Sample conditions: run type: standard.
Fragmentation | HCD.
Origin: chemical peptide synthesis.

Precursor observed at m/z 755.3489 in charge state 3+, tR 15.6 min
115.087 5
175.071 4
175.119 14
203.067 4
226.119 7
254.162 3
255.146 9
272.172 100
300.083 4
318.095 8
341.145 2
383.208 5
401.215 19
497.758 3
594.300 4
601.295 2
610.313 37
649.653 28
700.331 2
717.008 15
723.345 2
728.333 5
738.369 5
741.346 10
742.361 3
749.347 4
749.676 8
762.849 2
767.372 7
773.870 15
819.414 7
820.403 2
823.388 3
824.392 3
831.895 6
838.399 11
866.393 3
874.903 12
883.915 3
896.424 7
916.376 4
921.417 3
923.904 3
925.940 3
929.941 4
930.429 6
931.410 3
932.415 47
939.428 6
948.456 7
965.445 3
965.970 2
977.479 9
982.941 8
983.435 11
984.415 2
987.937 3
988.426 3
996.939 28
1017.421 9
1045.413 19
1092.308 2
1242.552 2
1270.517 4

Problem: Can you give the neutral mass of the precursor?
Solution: The neutral mass is 2263.025 Da, from (m/z − 1.00728) × 3.

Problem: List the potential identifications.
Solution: DSDAGREGQEPQPRPQDEPR (confidence 99%)

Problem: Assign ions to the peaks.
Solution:
- a2, 175.071
- y1, 175.119
- b2, 203.067
- int PQ, 226.119
- y2-H2O, 254.162
- y2-NH3, 255.146
- y2, 272.172
- b3-H2O, 300.083
- b3, 318.095
- int PQD, 341.145
- y3-H2O, 383.208
- y3, 401.215
- y8++, 497.758
- int PRPQD, 594.300
- y10++, 610.313
- y17+++, 649.653
- y19+++, 717.008
- y6-H2O, 723.345
- y6, 741.346
- prec-H2O+++, 749.347
- prec-NH3+++, 749.676
- y13++, 767.372
- y14-NH3++, 823.388
- y14++, 831.895
- b16-NH3++, 866.393
- b16++, 874.903
- b9, 916.376
- b17-NH3++, 923.904
- y16-NH3++, 929.941
- b17++, 932.415
- y8-NH3, 977.479
- b18-H2O++, 987.937
- b18-NH3++, 988.426
- b18++, 996.939
- a10, 1017.421
- b10, 1045.413
- b12, 1270.517